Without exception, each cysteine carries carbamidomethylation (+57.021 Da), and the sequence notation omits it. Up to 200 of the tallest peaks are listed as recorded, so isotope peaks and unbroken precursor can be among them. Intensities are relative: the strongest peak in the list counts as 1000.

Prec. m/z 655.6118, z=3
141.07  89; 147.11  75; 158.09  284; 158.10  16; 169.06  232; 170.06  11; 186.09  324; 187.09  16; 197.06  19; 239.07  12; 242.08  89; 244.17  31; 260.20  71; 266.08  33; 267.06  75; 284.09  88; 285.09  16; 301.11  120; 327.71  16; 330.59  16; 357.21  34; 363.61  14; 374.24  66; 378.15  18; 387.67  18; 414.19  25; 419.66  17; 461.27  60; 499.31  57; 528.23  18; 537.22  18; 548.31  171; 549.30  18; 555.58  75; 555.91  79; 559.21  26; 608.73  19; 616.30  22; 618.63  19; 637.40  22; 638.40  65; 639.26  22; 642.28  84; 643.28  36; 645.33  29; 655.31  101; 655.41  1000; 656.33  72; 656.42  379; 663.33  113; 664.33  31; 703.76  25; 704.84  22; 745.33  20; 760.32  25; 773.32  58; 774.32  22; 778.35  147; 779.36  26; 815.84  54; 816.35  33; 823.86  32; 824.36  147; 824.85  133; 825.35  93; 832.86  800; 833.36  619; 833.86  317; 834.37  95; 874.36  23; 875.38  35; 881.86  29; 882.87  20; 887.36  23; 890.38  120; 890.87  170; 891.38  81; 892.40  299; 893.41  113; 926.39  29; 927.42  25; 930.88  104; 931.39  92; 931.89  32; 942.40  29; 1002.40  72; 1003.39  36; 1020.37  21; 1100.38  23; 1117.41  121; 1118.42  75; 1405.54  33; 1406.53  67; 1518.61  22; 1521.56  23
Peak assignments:
y1+ 147.11
y2+ 260.20
y3+ 374.24
y4+ 461.27
y5+ 548.31
y6+ 663.33
y7+ 778.35
y8+ 892.40
y14++ 832.86
y15++ 890.38
b2+ 186.09
b3+ 301.11
b8+ 942.40
b9++ 537.22
y3-NH3+ 357.21
y6-H2O+ 645.33
y8-NH3+ 875.38
y14-H2O++ 823.86
y14-NH3++ 824.36
y15-NH3++ 881.86
b2-NH3+ 169.06
b3-NH3+ 284.09
a2+ 158.09
int. PCR 414.19
int. PCRNN 642.28
int. PCRNNM 773.32
b2-NH3+ 13C 170.06
b2+ 13C 187.09
b3-NH3+ 13C 285.09
y6+ 13C 664.33
int. PCRNNM 13C 774.32
y7+ 13C 779.36
y14++ 13C 833.36
y14++ 13C2 833.86
y14++ 13C3 834.37
y8+ 13C 893.41
Best candidate: NADPCRNNMNDDSSNLK, probability 0.99
PTMs: only the fixed ones
Explained intensity: 54%
Backbone bonds with an ion: 11 of 16
Protein match: Histone acetyltransferase KAT6B (KAT6B, Q8WYB5)
Residues: 1216-1232
Organism: Homo sapiens
Observed mass: 1963.814 Da
Order not fixed by the main ion series: N1-A2, P4-N8

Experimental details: This one is from Homo sapiens. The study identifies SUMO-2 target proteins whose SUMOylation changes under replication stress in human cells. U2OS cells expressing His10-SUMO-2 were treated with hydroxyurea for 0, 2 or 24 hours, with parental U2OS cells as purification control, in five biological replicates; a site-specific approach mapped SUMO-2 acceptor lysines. Recorded for this sample: strain: U2OS; treatment: hydroxyurea; time: 24 h; extract: His10-SUMO-2 conjugate purification (denaturing). Cleaved with trypsin. The fragments were produced by HCD.